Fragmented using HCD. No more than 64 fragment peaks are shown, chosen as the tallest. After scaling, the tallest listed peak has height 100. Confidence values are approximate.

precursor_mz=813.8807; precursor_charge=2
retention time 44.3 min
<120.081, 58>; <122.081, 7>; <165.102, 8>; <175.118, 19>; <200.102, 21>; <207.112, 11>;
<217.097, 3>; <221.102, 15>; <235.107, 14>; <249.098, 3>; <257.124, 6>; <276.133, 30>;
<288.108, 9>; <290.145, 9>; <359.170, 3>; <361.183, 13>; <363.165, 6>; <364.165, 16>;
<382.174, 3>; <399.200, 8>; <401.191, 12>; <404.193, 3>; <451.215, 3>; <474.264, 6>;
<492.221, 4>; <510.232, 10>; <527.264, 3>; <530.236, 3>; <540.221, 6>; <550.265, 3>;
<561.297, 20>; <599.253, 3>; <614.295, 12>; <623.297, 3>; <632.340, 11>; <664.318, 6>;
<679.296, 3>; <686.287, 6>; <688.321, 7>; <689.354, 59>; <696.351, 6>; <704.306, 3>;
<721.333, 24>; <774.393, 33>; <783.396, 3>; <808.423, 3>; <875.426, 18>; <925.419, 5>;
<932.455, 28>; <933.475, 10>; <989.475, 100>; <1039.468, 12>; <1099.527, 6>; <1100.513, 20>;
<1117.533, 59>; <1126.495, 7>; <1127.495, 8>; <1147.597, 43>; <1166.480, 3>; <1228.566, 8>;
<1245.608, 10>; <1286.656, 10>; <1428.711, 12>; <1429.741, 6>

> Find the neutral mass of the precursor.
Subtract 1.00728 from the m/z and multiply the result by 2: 1625.747 Da.

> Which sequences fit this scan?
FSFQQGGWGASLADR
Chance of being right: 0.99

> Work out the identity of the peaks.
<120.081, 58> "immonium F"; <122.081, 7> "?"; <165.102, 8> "?"; <175.118, 19> "y1"; <200.102, 21> "?"; <207.112, 11> "a2";
<217.097, 3> "b2-H2O"; <221.102, 15> "?"; <235.107, 14> "b2"; <249.098, 3> "?"; <257.124, 6> "int QQ"; <276.133, 30> "int FQ";
<288.108, 9> "?"; <290.145, 9> "y2"; <359.170, 3> "?"; <361.183, 13> "y3"; <363.165, 6> "int SFQ"; <364.165, 16> "b3-H2O";
<382.174, 3> "b3"; <399.200, 8> "?"; <401.191, 12> "?"; <404.193, 3> "int FQQ"; <451.215, 3> "?"; <474.264, 6> "y4";
<492.221, 4> "b4-H2O"; <510.232, 10> "b4"; <527.264, 3> "?"; <530.236, 3> "?"; <540.221, 6> "?"; <550.265, 3> "y11-H2O^2+";
<561.297, 20> "y5"; <599.253, 3> "?"; <614.295, 12> "y12-H2O^2+"; <623.297, 3> "y12^2+"; <632.340, 11> "y6"; <664.318, 6> "?";
<679.296, 3> "?"; <686.287, 6> "?"; <688.321, 7> "y13-NH3^2+"; <689.354, 59> "y7"; <696.351, 6> "?"; <704.306, 3> "?";
<721.333, 24> "?"; <774.393, 33> "?"; <783.396, 3> "?"; <808.423, 3> "?"; <875.426, 18> "y8"; <925.419, 5> "?";
<932.455, 28> "y9"; <933.475, 10> "?"; <989.475, 100> "y10"; <1039.468, 12> "?"; <1099.527, 6> "y11-H2O"; <1100.513, 20> "y11-NH3";
<1117.533, 59> "y11"; <1126.495, 7> "?"; <1127.495, 8> "?"; <1147.597, 43> "?"; <1166.480, 3> "?"; <1228.566, 8> "y12-NH3";
<1245.608, 10> "?"; <1286.656, 10> "?"; <1428.711, 12> "?"; <1429.741, 6> "?"

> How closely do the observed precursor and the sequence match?
The theoretical value, m/z 813.8866, yields a relative error of -7.3 ppm.

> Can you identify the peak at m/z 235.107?
The peak at m/z 235.107 comes from b2, that is, the first 2 residues (FS), charge 1+.